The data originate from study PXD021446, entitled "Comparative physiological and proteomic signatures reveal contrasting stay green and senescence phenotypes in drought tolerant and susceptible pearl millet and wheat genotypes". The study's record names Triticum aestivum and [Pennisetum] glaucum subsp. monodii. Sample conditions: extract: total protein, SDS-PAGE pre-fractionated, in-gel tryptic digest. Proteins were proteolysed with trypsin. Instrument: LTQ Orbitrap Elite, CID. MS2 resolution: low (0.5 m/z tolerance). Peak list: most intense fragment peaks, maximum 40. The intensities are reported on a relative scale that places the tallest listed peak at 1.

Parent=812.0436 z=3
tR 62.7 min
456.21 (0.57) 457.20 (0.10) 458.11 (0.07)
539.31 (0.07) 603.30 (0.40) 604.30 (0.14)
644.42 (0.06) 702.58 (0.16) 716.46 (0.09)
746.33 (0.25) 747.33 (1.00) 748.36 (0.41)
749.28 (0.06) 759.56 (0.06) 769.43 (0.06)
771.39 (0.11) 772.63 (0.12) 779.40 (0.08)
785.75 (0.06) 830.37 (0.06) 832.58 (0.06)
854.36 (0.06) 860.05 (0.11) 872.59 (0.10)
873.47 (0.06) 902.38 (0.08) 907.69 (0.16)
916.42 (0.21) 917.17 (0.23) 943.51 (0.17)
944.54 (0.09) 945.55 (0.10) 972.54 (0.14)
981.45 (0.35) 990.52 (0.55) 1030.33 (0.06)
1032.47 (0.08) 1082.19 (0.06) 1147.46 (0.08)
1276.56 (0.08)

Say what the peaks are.
y5 603.30 | y6 +I 716.46 | y7 +N 830.37 | y8 +D 945.55 | y9 +S 1032.47 | y10 +D 1147.46 | y11 +E 1276.56 | y13 2+ +SQ 746.33 | y15 2+ +TA 832.58 | b7 771.39 | b8 +T 872.59 | b9 +A 943.51 | b12 2+ +SQE 644.42 | b16 2+ 860.05 | b17 2+ +I 916.42 | b20 2+ +M[Oxidation]PS 1082.19 | b8-H2O 854.36 | b17-H2O 2+ 907.69 | y4 or b4 456.21 | y5 isotope 604.30 | b8 isotope 873.47 | b9 isotope 944.54

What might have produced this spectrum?
LGREDSLTASQEDSDNIM[Oxidation]PSPR [high, 99%]

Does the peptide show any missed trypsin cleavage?
Count: 1. Location: after R3.

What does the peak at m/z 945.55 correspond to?
At m/z 945.55: y8, corresponding to the last 8 residues (DNIMPSPR), charge 1+.